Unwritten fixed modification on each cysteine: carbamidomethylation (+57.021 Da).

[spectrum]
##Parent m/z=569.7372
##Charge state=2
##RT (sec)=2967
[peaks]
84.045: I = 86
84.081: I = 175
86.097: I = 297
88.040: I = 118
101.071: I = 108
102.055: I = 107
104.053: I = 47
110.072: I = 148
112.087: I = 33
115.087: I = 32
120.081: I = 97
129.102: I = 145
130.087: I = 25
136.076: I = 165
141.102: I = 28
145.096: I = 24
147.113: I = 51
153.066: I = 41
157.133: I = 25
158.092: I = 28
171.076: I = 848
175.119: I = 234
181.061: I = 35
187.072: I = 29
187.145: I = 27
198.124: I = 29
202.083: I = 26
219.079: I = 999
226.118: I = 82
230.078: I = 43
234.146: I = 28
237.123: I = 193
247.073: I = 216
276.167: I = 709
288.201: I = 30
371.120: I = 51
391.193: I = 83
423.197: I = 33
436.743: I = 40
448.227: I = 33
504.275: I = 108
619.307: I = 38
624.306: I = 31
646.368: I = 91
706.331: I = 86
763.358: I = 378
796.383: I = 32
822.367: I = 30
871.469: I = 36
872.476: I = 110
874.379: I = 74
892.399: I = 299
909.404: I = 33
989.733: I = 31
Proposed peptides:
  DMEGSDLDTR	almost certain, 99%
Matched intensity: 56%
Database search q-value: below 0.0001
Residues whose order the peaks leave open: D1-M2
Peaks accounted for: 84.045 -> E-18 immonium, 86.097 -> L/I immonium, 88.040 -> a1, 102.055 -> E immonium, 104.053 -> M immonium, 112.087 -> R-17 immonium, 158.092 -> y1-17, 175.119 -> y1, 187.072 -> int. EG, 219.079 -> a2, 247.073 -> b2, 276.167 -> y2, 391.193 -> y3, 504.275 -> y4, 619.307 -> y5, 706.331 -> y6, 763.358 -> y7, 892.399 -> y8

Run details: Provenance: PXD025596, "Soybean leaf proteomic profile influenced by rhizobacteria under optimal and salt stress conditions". The sample derives from Glycine max. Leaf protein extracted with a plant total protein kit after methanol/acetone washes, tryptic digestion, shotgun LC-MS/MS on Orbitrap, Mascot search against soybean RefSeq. Sample conditions: material: leaf; setting: growth chamber, vermiculite; time: 28 days after planting. Proteins were cut into peptides with trypsin. Run on Q Exactive HF.